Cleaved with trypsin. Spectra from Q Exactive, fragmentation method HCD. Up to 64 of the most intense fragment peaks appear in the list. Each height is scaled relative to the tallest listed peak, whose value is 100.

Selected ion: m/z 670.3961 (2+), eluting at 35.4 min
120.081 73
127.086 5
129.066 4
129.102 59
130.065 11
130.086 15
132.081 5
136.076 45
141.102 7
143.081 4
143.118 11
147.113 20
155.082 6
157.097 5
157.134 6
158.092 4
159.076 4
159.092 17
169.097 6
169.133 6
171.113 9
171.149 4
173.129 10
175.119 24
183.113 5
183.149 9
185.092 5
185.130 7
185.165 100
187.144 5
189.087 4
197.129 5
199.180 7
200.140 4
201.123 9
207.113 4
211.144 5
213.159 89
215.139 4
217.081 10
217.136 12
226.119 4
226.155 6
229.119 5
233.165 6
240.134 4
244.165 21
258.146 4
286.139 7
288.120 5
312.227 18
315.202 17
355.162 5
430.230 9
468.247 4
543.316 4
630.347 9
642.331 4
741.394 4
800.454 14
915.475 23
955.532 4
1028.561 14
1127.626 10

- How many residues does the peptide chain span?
  13 residues in total.

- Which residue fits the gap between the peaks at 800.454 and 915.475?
  The spacing comes out at 115.021. That corresponds to aspartate (D), residue mass 115.027.

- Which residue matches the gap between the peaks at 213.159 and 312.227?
  The interval measures 99.068 and matches valine (V), residue mass 99.068.

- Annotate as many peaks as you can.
  129.102 y(1)-H2O+ | 130.086 y(1)-NH3+ | 141.102 int AP-CO | 143.118 int GL-CO | 147.113 y(1)+ | 169.097 int AP | 171.113 int GL | 173.129 int LS-CO | 183.113 int LS-H2O | 185.165 a(2)+ | 201.123 int LS | 213.159 b(2)+ | 226.155 y(2)-H2O+ | 229.119 int ID | 240.134 int GLS-H2O | 244.165 y(2)+ | 258.146 int GLS | 286.139 int IDG | 312.227 b(3)+ | 315.202 y(3)+ | 430.230 y(4)+ | 543.316 y(5)+ | 630.347 y(6)+ | 800.454 y(8)+ | 915.475 y(9)+ | 1028.561 y(10)+ | 1127.626 y(11)+

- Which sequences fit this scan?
  LVVIDGLSIDAPK, probability 0.99

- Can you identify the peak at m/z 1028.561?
  Assignment for m/z 1028.561: y(10)+, i.e. the last 10 residues (IDGLSIDAPK), charge 1+.

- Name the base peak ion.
  m/z 185.165 is labelled a(2)+, which refers to the first 2 residues (LV), charge 1+, minus CO.